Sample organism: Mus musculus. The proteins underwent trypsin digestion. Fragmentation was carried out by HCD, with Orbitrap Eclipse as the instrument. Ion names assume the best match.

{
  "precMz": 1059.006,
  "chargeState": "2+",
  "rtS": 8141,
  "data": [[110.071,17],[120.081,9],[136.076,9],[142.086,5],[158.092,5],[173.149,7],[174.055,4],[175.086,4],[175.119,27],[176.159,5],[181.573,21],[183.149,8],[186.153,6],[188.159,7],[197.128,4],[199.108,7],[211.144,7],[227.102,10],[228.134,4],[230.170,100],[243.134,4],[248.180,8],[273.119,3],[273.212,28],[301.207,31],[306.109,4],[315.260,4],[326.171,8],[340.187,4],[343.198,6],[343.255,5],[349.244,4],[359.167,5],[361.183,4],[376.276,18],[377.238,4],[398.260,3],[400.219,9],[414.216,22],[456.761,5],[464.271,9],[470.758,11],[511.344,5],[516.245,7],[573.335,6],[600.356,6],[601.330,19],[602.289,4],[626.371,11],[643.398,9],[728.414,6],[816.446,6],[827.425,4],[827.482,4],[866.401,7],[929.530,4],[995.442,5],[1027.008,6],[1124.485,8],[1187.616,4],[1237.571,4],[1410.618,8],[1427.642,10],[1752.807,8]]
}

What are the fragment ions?
y1 = 175.119; y3 = 361.183; b1 = 301.207; b2 = 398.260; b3 = 511.344; b4 = 626.371; b5 = 816.446; b6 = 929.530; b8 = 1187.616; y1-NH3 = 158.092; y2-NH3 = 273.119; y6-CH4SO = 602.289; y8-CH4SO = 866.401; y9-CH4SO = 995.442; y10-CH4SO = 1124.485; y11-CH4SO = 1237.571; y12-CH4SO = 1427.642; y15-CH4SO = 1752.807; a1 = 273.212; parent-CH4SO^2 = 1027.008; int PID = 326.171; int PIDW[Trp->Kynurenin] = 516.245; Imm-Y = 136.076; tag ion = 230.170

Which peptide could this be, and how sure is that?
[TMT6plex]-APIDW[Trp->Kynurenin]IEEYTTGM[Oxidation]ADR, 0.90

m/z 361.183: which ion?
m/z 361.183 is labelled y3, which refers to the last 3 residues (ADR), charge 1+.

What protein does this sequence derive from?
Alpha-1,3/1,6-mannosyltransferase ALG2 (Alg2, Q9DBE8), residues 157 to 172.

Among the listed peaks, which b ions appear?
b1, b2, b3, b4, b5, b6 and b8.